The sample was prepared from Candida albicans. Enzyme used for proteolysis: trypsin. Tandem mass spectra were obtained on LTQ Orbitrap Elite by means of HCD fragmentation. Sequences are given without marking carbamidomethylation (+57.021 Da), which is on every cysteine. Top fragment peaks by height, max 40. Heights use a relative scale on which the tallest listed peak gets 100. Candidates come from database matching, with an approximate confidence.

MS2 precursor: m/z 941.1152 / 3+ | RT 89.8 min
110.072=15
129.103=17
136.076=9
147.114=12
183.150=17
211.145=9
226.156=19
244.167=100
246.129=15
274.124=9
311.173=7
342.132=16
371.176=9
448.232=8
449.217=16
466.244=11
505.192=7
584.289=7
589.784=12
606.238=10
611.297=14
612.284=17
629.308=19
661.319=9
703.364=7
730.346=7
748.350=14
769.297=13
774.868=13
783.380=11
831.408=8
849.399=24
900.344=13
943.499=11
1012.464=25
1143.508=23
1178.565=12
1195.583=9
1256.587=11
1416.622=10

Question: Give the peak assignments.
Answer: y1+ at 147.114, y2+ at 244.167, y7+ at 661.319, y8+ at 748.350, y9+ at 849.399, y10+ at 1012.464, y11+ at 1143.508, y12+ at 1256.587, y13+ at 1416.622, b4+ at 466.244, b5+ at 629.308, b10+ at 1195.583, b12++ at 703.364, b13++ at 783.380, y1-H2O+ at 129.103, y2-H2O+ at 226.156, y8-H2O+ at 730.346, b3-H2O+ at 311.173, b4-H2O+ at 448.232, b4-NH3+ at 449.217, b5-H2O+ at 611.297, b5-NH3+ at 612.284, b10-NH3++ at 589.784, b13-NH3++ at 774.868, b14-NH3++ at 831.408, internal PI-CO at 183.150, internal PI at 211.145, internal IC-CO at 246.129, internal IC at 274.124, internal PED at 342.132, internal PIC at 371.176, Imm-H at 110.072, Imm-Y at 136.076

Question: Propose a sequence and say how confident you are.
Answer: QSLHYPKPEDPICIMYTSGSTGDPK
Assignment confidence: confident, 99%